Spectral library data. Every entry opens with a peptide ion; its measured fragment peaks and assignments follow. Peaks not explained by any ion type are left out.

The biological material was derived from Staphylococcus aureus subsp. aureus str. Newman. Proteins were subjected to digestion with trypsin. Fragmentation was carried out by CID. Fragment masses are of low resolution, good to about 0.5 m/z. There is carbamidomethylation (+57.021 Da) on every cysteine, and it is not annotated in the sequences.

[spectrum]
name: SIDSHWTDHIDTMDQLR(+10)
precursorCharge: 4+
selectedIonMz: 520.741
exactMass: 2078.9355
      Peak m/z    intensity %            ion
        173.09              5           a(2)
        426.25              3           y(3)
        541.31              6           y(4)
        560.08              2       y(13)+++
        621.41             13   y(15)-H2O+++
        627.37            100        y(10)++
        695.95              4    b(12)-H2O++
        704.96             10        b(12)++
Match probability: 99%

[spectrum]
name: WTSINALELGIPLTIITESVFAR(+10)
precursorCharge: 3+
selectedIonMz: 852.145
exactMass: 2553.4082
      Peak m/z    intensity %            ion
        403.32             22           y(3)
        502.38             29           y(4)
        543.55             15        b(10)++
        589.33             55           y(5)
        656.39             22       b(6)-NH3
        679.23            100        y(12)++
        718.39             51           y(6)
        746.54             13    b(14)-H2O++
        786.62             21           b(7)
        802.96             50    b(15)-H2O++
        819.58             66           y(7)
        897.51             15       b(8)-H2O
        915.61             17 b(8) or y(8)-NH3
        932.63             82           y(8)
        933.55             13      y(8) iso1
        941.79             13        y(17)++
        974.77             22    b(18)-H2O++
       1027.21             25        b(19)++
       1028.66             13           b(9)
       1045.57             16           y(9)
       1067.73             73 b(20)-H2O++ or b(10)-H2O
       1085.55             49          b(10)
       1150.51             15        b(21)++
       1185.57             17        b(22)++
       1198.69             93          b(11)
       1199.70             19     b(11) iso1
       1356.91             46          y(12)
       1357.90             15     y(12) iso1
Match probability: 99%